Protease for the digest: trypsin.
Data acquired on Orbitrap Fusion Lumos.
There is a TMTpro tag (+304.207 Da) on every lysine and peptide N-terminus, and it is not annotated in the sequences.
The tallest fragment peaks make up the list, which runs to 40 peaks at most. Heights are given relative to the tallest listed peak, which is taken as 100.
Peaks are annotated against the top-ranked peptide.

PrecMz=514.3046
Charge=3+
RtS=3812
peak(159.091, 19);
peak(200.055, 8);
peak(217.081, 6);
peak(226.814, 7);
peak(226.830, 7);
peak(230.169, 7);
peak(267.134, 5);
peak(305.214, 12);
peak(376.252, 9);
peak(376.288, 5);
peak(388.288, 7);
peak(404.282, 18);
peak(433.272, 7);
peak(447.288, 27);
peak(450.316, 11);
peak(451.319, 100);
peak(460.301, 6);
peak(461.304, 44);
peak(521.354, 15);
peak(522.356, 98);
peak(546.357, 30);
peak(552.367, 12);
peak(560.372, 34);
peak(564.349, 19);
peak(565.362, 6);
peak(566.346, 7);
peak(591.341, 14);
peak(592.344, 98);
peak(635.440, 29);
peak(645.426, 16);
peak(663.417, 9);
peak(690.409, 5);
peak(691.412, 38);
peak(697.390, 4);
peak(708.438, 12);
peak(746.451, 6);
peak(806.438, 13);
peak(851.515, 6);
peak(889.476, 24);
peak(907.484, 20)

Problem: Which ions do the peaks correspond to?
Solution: y1 +K at 451.319; y2 +T at 552.367; b1 +A at 376.252; b2 +A at 447.288; b3 +L at 560.372; b4 +W at 746.451; immonium W at 159.091; cleaved tag at 305.214

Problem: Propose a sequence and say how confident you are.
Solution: AALWNETK
P(correct): 0.99

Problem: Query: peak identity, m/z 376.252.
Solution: At m/z 376.252: b1, corresponding to the first residue (A), charge 1+.

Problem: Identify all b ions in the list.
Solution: b1, b2, b3 and b4.